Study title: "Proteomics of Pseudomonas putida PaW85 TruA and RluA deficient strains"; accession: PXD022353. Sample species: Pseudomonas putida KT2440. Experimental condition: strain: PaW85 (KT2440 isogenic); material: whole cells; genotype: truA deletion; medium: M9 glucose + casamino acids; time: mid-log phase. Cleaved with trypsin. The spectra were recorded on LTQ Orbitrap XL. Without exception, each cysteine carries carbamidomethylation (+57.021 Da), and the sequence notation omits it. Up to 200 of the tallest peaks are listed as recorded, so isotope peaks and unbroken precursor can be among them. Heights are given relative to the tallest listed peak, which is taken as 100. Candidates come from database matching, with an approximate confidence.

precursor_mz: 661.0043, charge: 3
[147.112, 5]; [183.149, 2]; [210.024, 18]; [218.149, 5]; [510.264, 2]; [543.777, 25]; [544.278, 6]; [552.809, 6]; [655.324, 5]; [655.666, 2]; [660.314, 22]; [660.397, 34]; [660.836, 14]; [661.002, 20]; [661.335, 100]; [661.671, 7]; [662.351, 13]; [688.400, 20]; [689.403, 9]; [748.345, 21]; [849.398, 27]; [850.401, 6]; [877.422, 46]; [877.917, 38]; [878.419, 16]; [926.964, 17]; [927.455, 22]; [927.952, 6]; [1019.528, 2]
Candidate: KVYVRDGSNITGSEQEAK
Match confidence: probable, 90%
Alternative assignments: -
PTMs: none | Precursor error: -0.1 ppm | Explained intensity: 41% | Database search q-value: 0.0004 | Organism: Pseudomonas putida | Order not shown by the fragments: Y3-N9, G12-E16
Matched peaks:
| m/z | ion |
|---|---|
| 877.42 | y16^2 |
| 877.92 | y16^2 isotope |
| 849.40 | y8 |
| 748.35 | y7 |
| 661.00 | precursor^3 |
| 926.96 | y17^2 |
| 878.42 | y16^2 2nd isotope |
| 850.40 | y8 isotope |
| 218.15 | y2 |
| 147.11 | y1 |
| 655.32 | precursor-17^3 |
| 510.26 | b9^2 |
| 1019.53 | b9 |